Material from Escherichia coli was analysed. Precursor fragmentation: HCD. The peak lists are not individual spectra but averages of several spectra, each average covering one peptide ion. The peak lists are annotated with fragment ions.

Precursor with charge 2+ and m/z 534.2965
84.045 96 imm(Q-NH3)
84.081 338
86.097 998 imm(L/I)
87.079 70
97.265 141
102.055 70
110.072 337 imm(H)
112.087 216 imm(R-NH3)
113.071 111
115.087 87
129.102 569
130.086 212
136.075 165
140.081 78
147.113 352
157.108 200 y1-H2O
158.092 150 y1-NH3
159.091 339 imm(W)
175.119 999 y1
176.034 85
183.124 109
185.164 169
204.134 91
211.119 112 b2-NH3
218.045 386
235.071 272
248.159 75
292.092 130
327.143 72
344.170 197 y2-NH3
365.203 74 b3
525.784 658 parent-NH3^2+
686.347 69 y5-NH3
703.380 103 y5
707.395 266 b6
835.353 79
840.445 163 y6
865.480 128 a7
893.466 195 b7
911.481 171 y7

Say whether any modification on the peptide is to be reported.
No, nothing to report.

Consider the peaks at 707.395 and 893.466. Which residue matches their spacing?
The distance between the peaks is 186.071, which fits the residue mass of tryptophan (W), 186.079.

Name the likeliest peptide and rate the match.
  RAHQTLWR | 99%

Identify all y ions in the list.
y1, y5, y6 and y7.

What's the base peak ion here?
Peak m/z 175.119 -> y1: the last residue (R), charge 1+.